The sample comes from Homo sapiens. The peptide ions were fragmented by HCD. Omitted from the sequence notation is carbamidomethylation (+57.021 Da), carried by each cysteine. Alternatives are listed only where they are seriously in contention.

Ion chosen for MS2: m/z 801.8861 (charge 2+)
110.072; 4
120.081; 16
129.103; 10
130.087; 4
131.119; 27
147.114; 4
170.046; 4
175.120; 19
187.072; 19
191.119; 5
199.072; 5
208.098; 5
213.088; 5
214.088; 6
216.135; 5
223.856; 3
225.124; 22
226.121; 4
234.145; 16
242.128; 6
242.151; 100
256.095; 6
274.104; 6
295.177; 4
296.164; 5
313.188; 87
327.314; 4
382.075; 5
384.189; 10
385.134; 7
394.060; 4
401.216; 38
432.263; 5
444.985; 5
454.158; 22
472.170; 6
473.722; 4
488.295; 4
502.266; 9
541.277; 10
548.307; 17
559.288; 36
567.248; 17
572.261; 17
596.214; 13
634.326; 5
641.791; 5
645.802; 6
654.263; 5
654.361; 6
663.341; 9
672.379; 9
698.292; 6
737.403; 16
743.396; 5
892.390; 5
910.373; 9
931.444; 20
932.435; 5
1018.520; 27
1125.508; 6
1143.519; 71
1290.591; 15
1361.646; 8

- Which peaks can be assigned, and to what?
  147.114 is y1 | 234.145 is y2 | 548.307 is y5 | 663.341 is y6 | 931.444 is y8 | 1143.519 is y10 | 572.261 is y10 2+ | 1290.591 is y11 | 645.802 is y11 2+ | 242.151 is b2 | 313.188 is b3 | 129.103 is y1-H2O | 130.087 is y1-NH3 | 216.135 is y2-H2O | 1125.508 is y10-H2O | 225.124 is b2-NH3 | 295.177 is b3-H2O | 296.164 is b3-NH3 | 213.088 is int(PD) | 596.214 is int(PDMHN(+0.98)) | 110.072 is immonium H | 120.081 is immonium F

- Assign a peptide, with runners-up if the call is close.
  #1 LQAFPDMHN(+0.98)SNISK (almost certain)

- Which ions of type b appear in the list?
  b2 and b3.

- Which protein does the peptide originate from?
  Transcription factor SOX-5 (SOX5, P35711), residues 575 to 588 (not unique: other genes encoding it, 1).